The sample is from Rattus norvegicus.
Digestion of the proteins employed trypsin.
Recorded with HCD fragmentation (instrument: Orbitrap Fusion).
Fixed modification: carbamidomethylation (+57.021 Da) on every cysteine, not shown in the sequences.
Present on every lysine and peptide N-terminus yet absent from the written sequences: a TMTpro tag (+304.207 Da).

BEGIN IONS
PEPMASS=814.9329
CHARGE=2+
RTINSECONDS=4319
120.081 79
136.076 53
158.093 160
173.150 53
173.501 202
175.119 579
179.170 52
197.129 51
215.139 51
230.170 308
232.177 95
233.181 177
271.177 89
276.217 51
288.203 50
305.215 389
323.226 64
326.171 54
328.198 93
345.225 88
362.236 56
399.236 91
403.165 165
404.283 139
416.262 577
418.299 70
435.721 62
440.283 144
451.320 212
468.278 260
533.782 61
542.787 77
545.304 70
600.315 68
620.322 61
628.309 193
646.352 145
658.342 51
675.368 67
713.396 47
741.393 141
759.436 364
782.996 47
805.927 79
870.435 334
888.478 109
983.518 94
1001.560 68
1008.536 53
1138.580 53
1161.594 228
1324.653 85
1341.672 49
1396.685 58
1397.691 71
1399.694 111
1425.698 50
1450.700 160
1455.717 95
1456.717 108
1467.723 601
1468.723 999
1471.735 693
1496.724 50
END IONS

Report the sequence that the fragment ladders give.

Neutral mass 1627.851 Da (precursor m/z 814.9329, 2+).

The y ladder begins at 19.018 (water plus a proton) and is read from the C-terminus:
y1 175.119: +156.101 = R
y2 288.203: +113.084 = L/I
y3 345.225: +57.022 = G
y4 416.262: +71.037 = A
y5 545.304: +129.042 = E
y6 646.352: +101.048 = T
y7 759.436: +113.084 = L/I
y8 888.478: +129.042 = E
y9 1001.560: +113.082 = L/I
y10 1161.594: +160.034 = C(+57.02)
From: last y ion; to: whole peptide (MH+); difference: 467.26 = Y with the terminal +304.21

b ladder, read from the N-terminal end, beginning with a proton (1.007):
b1 468.278: +467.271 = Y with the terminal +304.21
b2 628.309: +160.031 = C(+57.02)
b3 741.393: +113.084 = L/I
b4 870.435: +129.042 = E
b5 983.518: +113.083 = L/I
b(n) 1341.672: +358.154 = residues not identified by this step
From the end of the b ladder to the whole peptide (MH+, less water): 269.18 = a mass that would fit L/I + R

This spectrum was matched to YCLELTEAGLR, which has a computed mass of 1627.856 Da. These steps cannot tell L from I.

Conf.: 99%
Peak identities:
* 175.119 = y1
* 288.203 = y2
* 345.225 = y3
* 416.262 = y4
* 545.304 = y5
* 646.352 = y6
* 759.436 = y7
* 888.478 = y8
* 1001.560 = y9
* 1161.594 = y10
* 468.278 = b1
* 628.309 = b2
* 741.393 = b3
* 870.435 = b4
* 983.518 = b5
* 1341.672 = b9
* 158.093 = y1-NH3
* 271.177 = y2-NH3
* 328.198 = y3-NH3
* 399.236 = y4-NH3
* 440.283 = a1
* 600.315 = a2
* 713.396 = a3
* 805.927 = prec-H2O++
* 197.129 = int. LT-H2O
* 215.139 = int. LT
* 403.165 = int. CLE
* 136.076 = imm(Y)
* 305.215 = cleaved tag